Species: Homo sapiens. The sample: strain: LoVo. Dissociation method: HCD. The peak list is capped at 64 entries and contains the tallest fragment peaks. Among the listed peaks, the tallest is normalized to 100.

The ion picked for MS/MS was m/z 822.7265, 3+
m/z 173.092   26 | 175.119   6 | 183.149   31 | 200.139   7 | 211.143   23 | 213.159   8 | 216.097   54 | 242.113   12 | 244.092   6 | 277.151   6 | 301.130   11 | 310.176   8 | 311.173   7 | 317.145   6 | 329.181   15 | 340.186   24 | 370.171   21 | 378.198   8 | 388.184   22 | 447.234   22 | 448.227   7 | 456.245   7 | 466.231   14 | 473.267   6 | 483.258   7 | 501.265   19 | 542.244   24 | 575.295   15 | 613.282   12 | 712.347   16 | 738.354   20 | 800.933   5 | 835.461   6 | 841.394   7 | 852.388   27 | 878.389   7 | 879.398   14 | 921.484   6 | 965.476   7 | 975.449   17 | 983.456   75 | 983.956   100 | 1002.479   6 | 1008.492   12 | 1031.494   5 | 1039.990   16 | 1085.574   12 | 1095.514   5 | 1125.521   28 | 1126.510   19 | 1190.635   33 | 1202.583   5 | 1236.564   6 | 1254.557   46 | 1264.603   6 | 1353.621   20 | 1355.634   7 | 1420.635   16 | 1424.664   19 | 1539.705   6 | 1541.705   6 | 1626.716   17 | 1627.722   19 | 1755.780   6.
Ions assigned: 310.176 y2 +YK; 447.234 y3 +H; 575.295 y4 +Q; 738.354 y5 +Y; 852.388 y6 +N; 965.476 y7 +L; 1125.521 y8 +C(cam); 1254.557 y9 +E; 1353.621 y10 +V; 1424.664 y11 +A; 1539.705 y12 +D; 1626.716 y13 +S; 1755.780 y14 +E; 878.389 y14^2; 983.456 y16^2 +PL; 1039.990 y17^2 +L; 173.092 b2 +AT; 388.184 b4 +SQ; 501.265 b5 +L; 1236.564 y9-18; 1031.494 y17-17^2; 242.113 b3-18; 370.171 b4-18; 483.258 b5-18; 1095.514 b11-18; 183.149 int(LP-28); 211.143 int(LP); 216.097 int(SQ); 301.130 int(HY); 311.173 int(SQL-18); 317.145 int(TSQ); 329.181 int(SQL); 340.186 int(PLE); 542.244 int(PLESD); 613.282 int(PLESDA); 983.956 y16^2 isotope; 1627.722 y13 isotope
Leading candidate: ATSQLPLESDAVEC(cam)LNYQHYK
Confidence: 99%
PTMs: carbamidomethylation on C14
Molecular formula: C107H164N28O37S
Mass error: +1.8 ppm
Explained intensity: 75%
Bonds covered: 16 of 20
Protein's organism: Homo sapiens
Precursor neutral mass: 2465.158 Da
Residues the ladder does not order: A1-T2, S3-Q4, P6-L7, Y20-K21